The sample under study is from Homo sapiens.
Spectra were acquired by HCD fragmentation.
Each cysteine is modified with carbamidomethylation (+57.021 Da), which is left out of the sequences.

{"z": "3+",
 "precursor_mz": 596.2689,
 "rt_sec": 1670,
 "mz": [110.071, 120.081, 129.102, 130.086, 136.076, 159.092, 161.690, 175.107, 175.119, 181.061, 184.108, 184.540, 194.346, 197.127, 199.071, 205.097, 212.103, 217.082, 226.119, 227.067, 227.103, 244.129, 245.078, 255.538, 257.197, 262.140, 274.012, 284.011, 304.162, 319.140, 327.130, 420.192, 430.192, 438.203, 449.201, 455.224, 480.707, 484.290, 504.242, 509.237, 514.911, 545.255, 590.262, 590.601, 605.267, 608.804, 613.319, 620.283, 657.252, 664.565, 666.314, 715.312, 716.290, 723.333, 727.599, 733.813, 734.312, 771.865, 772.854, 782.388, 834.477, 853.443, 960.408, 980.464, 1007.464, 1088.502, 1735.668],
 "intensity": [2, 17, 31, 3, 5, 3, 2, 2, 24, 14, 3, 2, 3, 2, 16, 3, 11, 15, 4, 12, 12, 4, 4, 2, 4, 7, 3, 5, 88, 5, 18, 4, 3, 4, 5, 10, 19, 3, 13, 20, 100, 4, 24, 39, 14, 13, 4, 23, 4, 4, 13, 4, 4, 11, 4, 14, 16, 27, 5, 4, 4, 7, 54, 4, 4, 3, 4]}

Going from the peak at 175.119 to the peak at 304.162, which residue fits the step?
It works out to 129.043, which fits glutamate (E) (residue mass 129.043).

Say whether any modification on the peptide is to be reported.
The answer is no.

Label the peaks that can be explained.
| m/z | ion |
|---|---|
| 159.092 | imm. W |
| 175.119 | y1 |
| 184.108 | PN-CO internal |
| 212.103 | PN internal |
| 217.082 | a2 |
| 227.067 | b2-H2O |
| 227.103 | PE internal |
| 244.129 | DK internal |
| 245.078 | b2 |
| 257.197 | KK internal |
| 304.162 | y2 |
| 327.130 | DPN internal |
| 455.224 | PNDK internal |
| 480.707 | y7^2+ |
| 514.911 | y12^3+ |
| 590.262 | prec-H2O^3+ |
| 590.601 | prec-H2O^3+ iso1 |
| 605.267 | y4 |
| 608.804 | y9^2+ |
| 657.252 | PEEWD internal |
| 666.314 | y10^2+ |
| 723.333 | y11^2+ |
| 733.813 | b12-NH3^2+ |
| 734.312 | y5 |
| 771.865 | y12^2+ |
| 960.408 | y7 |
| 1088.502 | y8 |

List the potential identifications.
EDPNDKKPEEWDER [0.99]